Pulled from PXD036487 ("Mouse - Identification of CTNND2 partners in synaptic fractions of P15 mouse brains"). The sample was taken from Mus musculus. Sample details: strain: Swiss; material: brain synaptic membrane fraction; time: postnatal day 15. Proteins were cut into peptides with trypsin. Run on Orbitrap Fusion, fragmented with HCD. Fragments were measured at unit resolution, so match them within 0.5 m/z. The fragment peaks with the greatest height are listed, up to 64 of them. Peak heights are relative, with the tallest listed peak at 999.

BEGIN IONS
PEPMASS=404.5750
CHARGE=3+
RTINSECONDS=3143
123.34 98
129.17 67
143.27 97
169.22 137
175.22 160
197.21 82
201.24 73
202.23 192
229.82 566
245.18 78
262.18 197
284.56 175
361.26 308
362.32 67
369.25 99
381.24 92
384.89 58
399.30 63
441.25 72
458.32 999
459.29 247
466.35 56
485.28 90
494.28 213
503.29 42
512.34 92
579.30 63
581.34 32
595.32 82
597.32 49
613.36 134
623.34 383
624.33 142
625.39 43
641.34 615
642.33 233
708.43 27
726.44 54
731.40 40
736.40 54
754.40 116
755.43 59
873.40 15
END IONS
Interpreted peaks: 175.22 -> y1, 262.18 -> y2, 361.26 -> y3, 458.32 -> y4, 229.82 -> y4 2+, 485.28 -> y8 2+, 399.30 -> b3, 512.34 -> b4, 641.34 -> b5, 754.40 -> b6, 245.18 -> y2-NH3, 441.25 -> y4-NH3, 381.24 -> b3-H2O, 494.28 -> b4-H2O, 623.34 -> b5-H2O, 736.40 -> b6-H2O, 362.32 -> y3 isotope, 459.29 -> y4 isotope, 624.33 -> b5-H2O isotope, 642.33 -> b5 isotope, 755.43 -> b6 isotope
First choice: ELRLEIPVSR
Chance of being right: 99%
PTMs: none
Chemical formula: C53H94N16O16
Precursor error: -0.2 ppm
Matched intensity: 74%
Species: Mus musculus
Observed mass: 1210.703 Da